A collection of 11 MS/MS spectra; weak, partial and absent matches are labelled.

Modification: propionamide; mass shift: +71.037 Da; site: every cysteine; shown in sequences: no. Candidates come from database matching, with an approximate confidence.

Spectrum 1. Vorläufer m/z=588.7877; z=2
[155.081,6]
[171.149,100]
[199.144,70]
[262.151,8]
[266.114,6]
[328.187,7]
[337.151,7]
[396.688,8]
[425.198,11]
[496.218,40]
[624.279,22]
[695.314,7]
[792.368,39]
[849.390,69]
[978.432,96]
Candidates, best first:
  VVEGPAQAM(diox)SR (confidence 0.85)
Elemental formula: C47H81N15O18S; Explained intensity: 97%; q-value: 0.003; Taxon: Homo sapiens
Peak labels: a(2) = 171.15 | y(9) = 978.43 | b(2) = 199.14 | y(8) = 849.39 | y(4) = 496.22 | y(7) = 792.37 | y(5) = 624.28 | y(8)^2+ = 425.20 | y(7)^2+ = 396.69 | y(2) = 262.15 | y(6) = 695.31 | b(3) = 328.19 | int GP = 155.08

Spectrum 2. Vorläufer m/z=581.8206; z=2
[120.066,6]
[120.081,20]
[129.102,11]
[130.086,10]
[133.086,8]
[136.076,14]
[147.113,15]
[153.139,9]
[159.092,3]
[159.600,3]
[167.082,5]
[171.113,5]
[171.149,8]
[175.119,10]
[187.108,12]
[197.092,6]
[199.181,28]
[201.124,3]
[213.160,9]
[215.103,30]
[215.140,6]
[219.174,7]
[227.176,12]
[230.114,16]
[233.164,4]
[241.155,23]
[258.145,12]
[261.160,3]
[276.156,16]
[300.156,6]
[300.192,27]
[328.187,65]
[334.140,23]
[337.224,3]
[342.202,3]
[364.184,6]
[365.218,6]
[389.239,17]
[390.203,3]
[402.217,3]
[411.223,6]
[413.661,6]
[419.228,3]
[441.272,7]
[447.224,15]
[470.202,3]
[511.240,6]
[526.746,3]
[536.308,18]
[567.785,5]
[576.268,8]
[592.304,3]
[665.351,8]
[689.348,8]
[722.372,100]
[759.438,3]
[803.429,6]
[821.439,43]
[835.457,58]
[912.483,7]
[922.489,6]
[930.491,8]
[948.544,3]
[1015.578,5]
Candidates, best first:
  (fo)-SVLIGEFLEK (confidence 0.90)
Elemental formula: C54H87N11O17; Explained intensity: 67%; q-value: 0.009; Taxon: Homo sapiens
Peak labels: y(6) = 722.37 | b(3) = 328.19 | y(7) = 835.46 | b(2) = 215.10 | int LI-CO = 199.18 | a(3) = 300.19 | int GEF = 334.14 | F immonium = 120.08 | y(4) = 536.31 | y(3) = 389.24 | y(2) = 276.16 | y(1) = 147.11 | int IGEF = 447.22 | a(2) = 187.11 | y(2)-H2O = 258.15 | int LI = 227.18 | y(1)-H2O = 129.10 | y(1)-NH3 = 130.09 | int VL = 213.16 | y(5) = 665.35 | b(4) = 441.27 | int IGE = 300.16 | b(2)-H2O = 197.09 | int IG = 171.11 | int FL-CO = 233.16 | y(8) = 948.54 | int FL = 261.16 | int EFL = 390.20

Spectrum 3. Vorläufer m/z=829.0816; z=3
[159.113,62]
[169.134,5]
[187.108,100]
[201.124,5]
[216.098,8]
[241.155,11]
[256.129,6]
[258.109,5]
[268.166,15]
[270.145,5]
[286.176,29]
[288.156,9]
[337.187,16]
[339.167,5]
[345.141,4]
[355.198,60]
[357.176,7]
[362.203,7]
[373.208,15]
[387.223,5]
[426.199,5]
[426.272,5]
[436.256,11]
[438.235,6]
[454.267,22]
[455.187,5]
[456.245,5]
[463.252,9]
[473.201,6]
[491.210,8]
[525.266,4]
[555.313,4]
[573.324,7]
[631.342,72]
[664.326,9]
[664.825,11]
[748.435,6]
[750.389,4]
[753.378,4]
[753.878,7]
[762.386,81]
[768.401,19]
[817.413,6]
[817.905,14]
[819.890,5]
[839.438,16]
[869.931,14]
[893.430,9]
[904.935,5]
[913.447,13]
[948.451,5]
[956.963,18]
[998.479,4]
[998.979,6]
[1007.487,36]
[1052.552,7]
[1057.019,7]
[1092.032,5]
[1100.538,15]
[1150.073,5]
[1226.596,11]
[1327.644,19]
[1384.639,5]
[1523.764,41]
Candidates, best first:
  SVVSVTSSSQPVTCNVAHPATNTK (confidence 0.99)
Elemental formula: C103H173N31O38S; Explained intensity: 86%; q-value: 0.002; Cleavage: one end was not made by the enzyme
Peak labels: b(2) = 187.11 | y(14)^2+ = 762.39 | y(6) = 631.34 | a(2) = 159.11 | b(4)-H2O = 355.20 | y(14) = 1523.76 | y(19)^2+ = 1007.49 | b(3) = 286.18 | b(5)-H2O = 454.27 | y(12) = 1327.64 | y(7) = 768.40 | y(18)^2+ = 956.96 | y(8) = 839.44 | b(3)-H2O = 268.17 | b(4) = 373.21 | y(21)^2+ = 1100.54 | y(15)-NH3^2+ = 817.91 | y(16)^2+ = 869.93 | y(17)^2+ = 913.45 | y(11) = 1226.60 | y(12)^2+ isotope = 664.83 | y(4) = 463.25 | int SVT = 288.16 | y(12)^2+ = 664.33 | int SQ = 216.10 | y(14)-NH3^2+ = 753.88 | y(10) = 1052.55 | y(3) = 362.20 | y(20)^2+ = 1057.02 | b(6) = 573.32 | y(19)-NH3^2+ = 998.98 | y(15)-H2O^2+ = 817.41 | y(21)-NH3^2+ = 1092.03 | int VSVT = 387.22 | y(18)-NH3^2+ = 948.45 | int PAT = 270.15 | y(22)^2+ = 1150.07 | int VT = 201.12 | y(17)-NH3^2+ = 904.94 | y(14)-H2O^2+ = 753.38 | y(7)-H2O = 750.39 | y(19)-H2O^2+ = 998.48 | b(6)-H2O = 555.31

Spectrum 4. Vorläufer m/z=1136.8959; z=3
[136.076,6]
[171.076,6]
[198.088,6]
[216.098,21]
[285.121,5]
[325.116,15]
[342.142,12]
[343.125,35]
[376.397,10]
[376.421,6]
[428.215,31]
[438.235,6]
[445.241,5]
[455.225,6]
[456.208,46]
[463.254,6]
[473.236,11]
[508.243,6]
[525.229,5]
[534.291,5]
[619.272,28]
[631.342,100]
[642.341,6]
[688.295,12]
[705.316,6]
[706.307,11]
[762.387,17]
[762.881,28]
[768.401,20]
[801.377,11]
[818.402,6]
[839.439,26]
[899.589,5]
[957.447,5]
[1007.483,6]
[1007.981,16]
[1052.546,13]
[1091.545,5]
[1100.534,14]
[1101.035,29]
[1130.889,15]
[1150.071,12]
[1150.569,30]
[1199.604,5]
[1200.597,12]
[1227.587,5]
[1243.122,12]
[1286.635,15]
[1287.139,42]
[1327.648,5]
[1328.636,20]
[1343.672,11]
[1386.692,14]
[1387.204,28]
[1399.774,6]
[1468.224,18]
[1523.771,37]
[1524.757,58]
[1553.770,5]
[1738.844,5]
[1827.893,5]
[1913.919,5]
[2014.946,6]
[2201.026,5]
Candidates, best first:
  QSSGLYSLSSVVSVTSSSQ(deam)PVTCNVAHPATNTK (confidence 0.55)
  QSSGLYSLSSVVSVTSSSQPVTCN(deam)VAHPATNTK (confidence 0.10)
Peak labels under the best match: y(6) = 631.34 | b(5)-NH3 = 456.21 | y(25)^2+ = 1287.14 | y(14) = 1523.77 | b(4)-NH3 = 343.13 | y(22)^2+ = 1150.57 | y(21)^2+ = 1101.04 | b(6)-NH3 = 619.27 | y(14)^2+ isotope = 762.88 | y(27)^2+ = 1387.20 | y(8) = 839.44 | b(2) = 216.10 | y(7) = 768.40 | y(14)^2+ = 762.39 | y(19)^2+ = 1007.98 | precursor-H2O^3+ = 1130.89 | y(10) = 1052.55 | b(4)-H2O = 342.14 | y(26)^2+ = 1343.67 | b(7)-NH3 = 706.31 | b(5) = 473.24 | b(8)-H2O = 818.40 | b(5)-H2O = 455.23 | b(7)-H2O = 705.32 | y(19) = 2014.95 | Y immonium = 136.08 | b(2)-H2O = 198.09 | y(4) = 463.25 | y(18)^2+ = 957.45 | b(11)-H2O = 1091.55 | b(18)-H2O = 1738.84 | y(18) = 1913.92 | y(12) = 1327.65 | y(5) = 534.29 | y(30)^2+ = 1553.77 | b(3)-H2O = 285.12 | y(21) = 2201.03 | y(4)-H2O = 445.24

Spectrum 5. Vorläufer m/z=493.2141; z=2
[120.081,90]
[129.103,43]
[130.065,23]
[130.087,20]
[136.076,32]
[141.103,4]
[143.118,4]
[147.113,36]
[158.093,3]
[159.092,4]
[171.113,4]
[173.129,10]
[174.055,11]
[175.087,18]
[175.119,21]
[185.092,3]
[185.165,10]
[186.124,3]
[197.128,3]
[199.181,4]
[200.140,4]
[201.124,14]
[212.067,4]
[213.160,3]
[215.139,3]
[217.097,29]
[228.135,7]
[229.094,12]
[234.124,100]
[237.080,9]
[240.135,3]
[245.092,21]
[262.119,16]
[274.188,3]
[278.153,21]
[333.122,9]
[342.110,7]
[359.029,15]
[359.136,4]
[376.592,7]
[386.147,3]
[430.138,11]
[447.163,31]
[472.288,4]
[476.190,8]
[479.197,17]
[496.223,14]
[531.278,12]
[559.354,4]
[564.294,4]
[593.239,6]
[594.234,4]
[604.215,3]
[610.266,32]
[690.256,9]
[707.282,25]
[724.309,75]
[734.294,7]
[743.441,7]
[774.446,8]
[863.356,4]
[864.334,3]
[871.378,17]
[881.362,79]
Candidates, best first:
  NFNNW(diox)MK (confidence 0.90)
Elemental formula: C43H60N12O13S; Explained intensity: 58%; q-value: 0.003; Taxon: Homo sapiens
Peak labels: a(2) = 234.12 | F immonium = 120.08 | y(5) = 724.31 | y(1)-H2O = 129.10 | y(1) = 147.11 | y(4) = 610.27 | int NNW(diox) = 447.16 | y(5)-NH3 = 707.28 | b(2)-NH3 = 245.09 | y(2) = 278.15 | y(1)-NH3 = 130.09 | y(6) = 871.38 | y(3)-NH3 = 479.20 | b(2) = 262.12 | y(3) = 496.22 | int NN = 229.09 | int NW(diox) = 333.12 | y(4)-NH3 = 593.24 | W immonium = 159.09 | b(3)-NH3 = 359.14 | int FNNW(diox) = 594.23

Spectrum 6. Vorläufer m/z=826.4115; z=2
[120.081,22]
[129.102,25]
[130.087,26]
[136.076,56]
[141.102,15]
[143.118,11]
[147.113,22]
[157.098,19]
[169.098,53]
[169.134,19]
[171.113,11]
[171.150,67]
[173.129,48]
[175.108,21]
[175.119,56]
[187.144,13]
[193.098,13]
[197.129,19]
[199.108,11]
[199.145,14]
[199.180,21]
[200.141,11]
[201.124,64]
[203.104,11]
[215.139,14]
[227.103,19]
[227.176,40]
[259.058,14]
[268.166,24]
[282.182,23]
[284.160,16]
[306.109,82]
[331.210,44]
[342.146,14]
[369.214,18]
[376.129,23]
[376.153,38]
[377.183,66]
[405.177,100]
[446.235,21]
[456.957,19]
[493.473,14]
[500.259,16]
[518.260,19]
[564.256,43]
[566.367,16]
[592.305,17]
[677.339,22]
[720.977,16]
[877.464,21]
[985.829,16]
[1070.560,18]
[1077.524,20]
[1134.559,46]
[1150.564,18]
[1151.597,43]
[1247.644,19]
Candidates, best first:
  (fo)-YNVLGAETVLNQM(ox)R (confidence 0.90)
Elemental formula: C70H114N20O24S; Explained intensity: 36%; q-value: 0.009; Taxon: Homo sapiens
Peak labels: b(3) = 405.18 | b(2) = 306.11 | a(3) = 377.18 | y(1) = 175.12 | Y immonium = 136.08 | y(10) = 1134.56 | y(4) = 564.26 | y(5) = 677.34 | y(7) = 877.46 | y(11) = 1247.64 | b(4) = 518.26 | b(10)-H2O = 1070.56 | y(4)-CH4SO = 500.26

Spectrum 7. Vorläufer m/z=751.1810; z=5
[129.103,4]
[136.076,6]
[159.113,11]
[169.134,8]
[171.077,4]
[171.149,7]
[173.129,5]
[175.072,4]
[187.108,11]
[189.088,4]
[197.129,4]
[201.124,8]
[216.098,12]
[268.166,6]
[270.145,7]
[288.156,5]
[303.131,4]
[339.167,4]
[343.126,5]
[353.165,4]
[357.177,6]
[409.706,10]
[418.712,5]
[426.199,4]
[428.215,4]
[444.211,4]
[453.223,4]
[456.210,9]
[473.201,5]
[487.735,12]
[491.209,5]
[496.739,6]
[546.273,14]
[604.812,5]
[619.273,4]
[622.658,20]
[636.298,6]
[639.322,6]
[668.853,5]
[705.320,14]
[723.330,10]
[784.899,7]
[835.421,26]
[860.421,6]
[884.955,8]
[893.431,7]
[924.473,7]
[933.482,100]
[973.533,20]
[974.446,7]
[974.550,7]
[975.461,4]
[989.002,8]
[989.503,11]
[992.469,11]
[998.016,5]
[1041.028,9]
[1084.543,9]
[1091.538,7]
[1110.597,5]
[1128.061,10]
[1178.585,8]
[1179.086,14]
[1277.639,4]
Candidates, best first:
  QSSGLYSLSSVVSVTSSSQPVTCNVAHPATNTKVDK via the M+2 peak (confidence 0.90)
Elemental formula: C158H261N45O58S; Explained intensity: 74%; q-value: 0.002
Peak labels: y(17)^2+ = 933.48 | y(15)^2+ = 835.42 | y(9) = 973.53 | y(17)^3+ = 622.66 | b(7)-H2O = 705.32 | y(22)^2+ isotope = 1179.09 | b(2) = 216.10 | int SV = 187.11 | int SV-CO = 159.11 | y(18)-NH3^2+ isotope = 989.50 | b(10)-H2O = 992.47 | y(21)^2+ = 1128.06 | b(7) = 723.33 | y(19)^2+ = 1041.03 | b(5)-NH3 = 456.21 | y(20)^2+ = 1084.54 | y(22)^2+ = 1178.59 | int SL = 201.12 | y(16)^2+ = 884.96 | int PV-CO = 169.13 | y(18)-NH3^2+ = 989.00 | b(11)-H2O = 1091.54 | y(14)^2+ = 784.90 | int PAT = 270.15 | y(17)-H2O^2+ = 924.47 | Y immonium = 136.08 | b(6) = 636.30 | int SLS = 288.16 | y(10) = 1110.60 | int SL-CO = 173.13 | b(4)-NH3 = 343.13 | int SS = 175.07 | int TS = 189.09 | b(13)-H2O = 1277.64 | int TS-H2O = 171.08 | int PV = 197.13 | b(3) = 303.13 | b(6)-NH3 = 619.27 | y(1)-H2O = 129.10

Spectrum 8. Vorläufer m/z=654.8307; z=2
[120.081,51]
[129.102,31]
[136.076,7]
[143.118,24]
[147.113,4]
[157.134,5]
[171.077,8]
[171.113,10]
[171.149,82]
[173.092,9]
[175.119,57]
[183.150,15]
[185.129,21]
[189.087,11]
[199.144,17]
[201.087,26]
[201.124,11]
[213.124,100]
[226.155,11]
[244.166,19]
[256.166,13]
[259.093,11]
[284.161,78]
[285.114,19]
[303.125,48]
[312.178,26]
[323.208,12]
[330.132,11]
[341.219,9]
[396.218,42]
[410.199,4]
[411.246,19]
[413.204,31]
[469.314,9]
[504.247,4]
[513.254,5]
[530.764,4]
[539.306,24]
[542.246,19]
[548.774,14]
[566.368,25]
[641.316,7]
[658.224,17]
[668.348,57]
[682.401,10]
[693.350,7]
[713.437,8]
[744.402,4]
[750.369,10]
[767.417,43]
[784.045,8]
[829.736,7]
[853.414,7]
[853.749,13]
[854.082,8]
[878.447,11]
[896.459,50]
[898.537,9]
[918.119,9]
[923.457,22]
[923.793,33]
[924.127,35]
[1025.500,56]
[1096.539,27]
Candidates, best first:
  (fo)-ALAEEVEQVHR (confidence 0.85)
Elemental formula: C55H89N17O20; Explained intensity: 51%; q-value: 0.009; Taxon: Homo sapiens
Peak labels: b(2) = 213.12 | b(3) = 284.16 | y(5) = 668.35 | y(1) = 175.12 | y(8) = 1025.50 | y(7) = 896.46 | y(6) = 767.42 | b(4) = 413.20 | y(9) = 1096.54 | int AE = 201.09 | y(2) = 312.18 | y(4) = 539.31 | a(2) = 185.13 | b(5) = 542.25 | y(3) = 411.25 | y(9)^2+ = 548.77 | a(3) = 256.17 | int EE = 259.09 | int AEE = 330.13 | y(7)-H2O = 878.45 | int AE-CO = 173.09 | b(6) = 641.32 | y(8)^2+ = 513.25 | y(8)-H2O^2+ = 504.25

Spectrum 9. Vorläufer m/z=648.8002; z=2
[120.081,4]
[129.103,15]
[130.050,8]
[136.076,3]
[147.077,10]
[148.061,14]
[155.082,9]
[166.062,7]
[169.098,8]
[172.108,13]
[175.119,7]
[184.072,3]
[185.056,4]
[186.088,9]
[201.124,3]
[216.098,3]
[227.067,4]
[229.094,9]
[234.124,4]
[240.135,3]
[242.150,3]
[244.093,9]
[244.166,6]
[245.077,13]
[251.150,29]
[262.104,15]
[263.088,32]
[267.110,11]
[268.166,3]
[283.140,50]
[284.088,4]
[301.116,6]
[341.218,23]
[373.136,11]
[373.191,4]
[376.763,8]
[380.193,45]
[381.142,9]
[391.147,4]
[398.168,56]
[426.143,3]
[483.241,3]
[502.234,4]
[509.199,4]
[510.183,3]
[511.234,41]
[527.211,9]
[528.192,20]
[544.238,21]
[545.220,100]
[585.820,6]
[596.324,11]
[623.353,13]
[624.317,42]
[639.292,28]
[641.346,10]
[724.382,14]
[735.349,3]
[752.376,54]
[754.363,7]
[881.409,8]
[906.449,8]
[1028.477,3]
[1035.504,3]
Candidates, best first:
  IHEMLQPGQ(deam)DQ (confidence 0.80)
  IHEMLQPGQDQ(deam) (confidence 0.15)
Taxon: Homo sapiens
Peak labels under the best match: y(5) = 545.22 | b(6) = 752.38 | int QPG = 283.14 | b(3) = 380.19 | b(5) = 624.32 | b(4) = 511.23 | b(2) = 251.15 | y(5)-NH3 = 528.19 | y(2) = 262.10 | a(6) = 724.38 | y(2)-NH3 = 245.08 | y(3)-H2O = 373.14 | a(5) = 596.32 | int HE = 267.11 | y(1) = 147.08 | int PG = 155.08 | y(5)-H2O = 527.21 | y(2)-H2O = 244.09 | b(8) = 906.45 | y(1)-NH3 = 130.05 | y(3) = 391.15 | int MLQ = 373.19 | int EMLQ = 502.23 | b(6)-NH3 = 735.35 | a(4) = 483.24 | int LQ = 242.15

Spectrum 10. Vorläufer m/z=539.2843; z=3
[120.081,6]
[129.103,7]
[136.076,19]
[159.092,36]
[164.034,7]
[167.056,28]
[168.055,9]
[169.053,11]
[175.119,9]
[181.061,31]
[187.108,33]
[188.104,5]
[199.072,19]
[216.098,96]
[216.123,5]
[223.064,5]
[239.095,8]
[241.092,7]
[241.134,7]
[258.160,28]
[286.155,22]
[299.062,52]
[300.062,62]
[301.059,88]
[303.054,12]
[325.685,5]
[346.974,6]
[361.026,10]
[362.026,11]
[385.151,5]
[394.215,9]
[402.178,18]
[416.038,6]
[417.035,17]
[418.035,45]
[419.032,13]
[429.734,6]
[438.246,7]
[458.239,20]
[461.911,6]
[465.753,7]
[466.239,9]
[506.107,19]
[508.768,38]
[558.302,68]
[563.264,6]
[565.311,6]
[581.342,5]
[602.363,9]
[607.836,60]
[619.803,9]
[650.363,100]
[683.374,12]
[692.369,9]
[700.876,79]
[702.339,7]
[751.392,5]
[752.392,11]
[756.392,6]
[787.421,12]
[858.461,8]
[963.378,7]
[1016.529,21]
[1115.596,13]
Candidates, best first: unidentified

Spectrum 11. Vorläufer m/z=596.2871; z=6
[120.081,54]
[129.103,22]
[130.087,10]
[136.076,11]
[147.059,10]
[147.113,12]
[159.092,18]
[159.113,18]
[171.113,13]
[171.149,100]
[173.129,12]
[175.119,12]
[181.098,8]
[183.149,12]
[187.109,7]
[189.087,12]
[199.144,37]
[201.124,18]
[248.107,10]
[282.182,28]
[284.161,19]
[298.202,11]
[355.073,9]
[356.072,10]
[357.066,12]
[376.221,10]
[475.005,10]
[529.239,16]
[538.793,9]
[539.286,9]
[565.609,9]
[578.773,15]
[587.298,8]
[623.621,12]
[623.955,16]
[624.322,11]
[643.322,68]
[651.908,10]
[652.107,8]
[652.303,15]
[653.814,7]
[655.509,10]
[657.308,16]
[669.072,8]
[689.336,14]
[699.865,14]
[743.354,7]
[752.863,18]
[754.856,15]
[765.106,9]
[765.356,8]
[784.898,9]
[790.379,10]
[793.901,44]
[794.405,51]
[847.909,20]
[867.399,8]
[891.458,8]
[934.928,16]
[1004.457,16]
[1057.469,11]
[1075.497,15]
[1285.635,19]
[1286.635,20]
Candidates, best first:
  LSVPTSEWQRGDVFTCSVMHEALHNHYTQK via the M+1 peak (confidence 0.90)
Elemental formula: C156H235N45O48S2; Explained intensity: 32%; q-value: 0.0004
Peak labels: F immonium = 120.08 | b(3)-H2O = 282.18 | y(1)-H2O = 129.10 | y(14)^2+ = 847.91 | int SVP = 284.16 | b(2) = 201.12 | W immonium = 159.09 | y(15)^3+ isotope = 623.96 | y(15)^2+ = 934.93 | y(16)^3+ = 657.31 | y(12)^2+ = 754.86 | y(11)^2+ = 689.34 | a(2) = 173.13 | y(1) = 147.11 | y(15)^3+ = 623.62 | Y immonium = 136.08 | y(1)-NH3 = 130.09 | y(6) = 790.38 | y(3) = 376.22 | y(4) = 539.29 | y(14)^3+ = 565.61

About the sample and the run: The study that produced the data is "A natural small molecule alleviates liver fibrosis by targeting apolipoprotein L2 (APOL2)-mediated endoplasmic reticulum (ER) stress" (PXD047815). The sample was obtained from Homo sapiens. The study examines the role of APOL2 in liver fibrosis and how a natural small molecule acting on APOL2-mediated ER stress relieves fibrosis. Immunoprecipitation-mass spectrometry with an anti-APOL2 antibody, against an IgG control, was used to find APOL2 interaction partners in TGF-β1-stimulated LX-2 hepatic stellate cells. Sample conditions: strain: LX-2; material: cell lysate; treatment: TGF-β1. Proteins were digested with trypsin. Precursors were fragmented using HCD; instrument: Q Exactive.